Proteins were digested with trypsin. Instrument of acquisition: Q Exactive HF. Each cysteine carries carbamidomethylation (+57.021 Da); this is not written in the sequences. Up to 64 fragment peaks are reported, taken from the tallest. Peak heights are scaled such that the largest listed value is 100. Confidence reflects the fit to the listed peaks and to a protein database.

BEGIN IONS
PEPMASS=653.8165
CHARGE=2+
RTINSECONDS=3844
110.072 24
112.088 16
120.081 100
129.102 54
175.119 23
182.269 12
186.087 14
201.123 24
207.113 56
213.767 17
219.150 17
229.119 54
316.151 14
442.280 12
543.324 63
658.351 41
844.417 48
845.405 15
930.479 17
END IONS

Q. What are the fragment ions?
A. 175.119 y1 +R; 442.280 y4 +PLG; 543.324 y5 +T; 658.351 y6 +D; 844.417 y8 +GE; 229.119 b2 +ID; 316.151 b3 +S; 201.123 a2; 112.088 imm R-NH3; 120.081 imm F

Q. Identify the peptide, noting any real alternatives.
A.
- IDSFGEDTPLGR (very strong)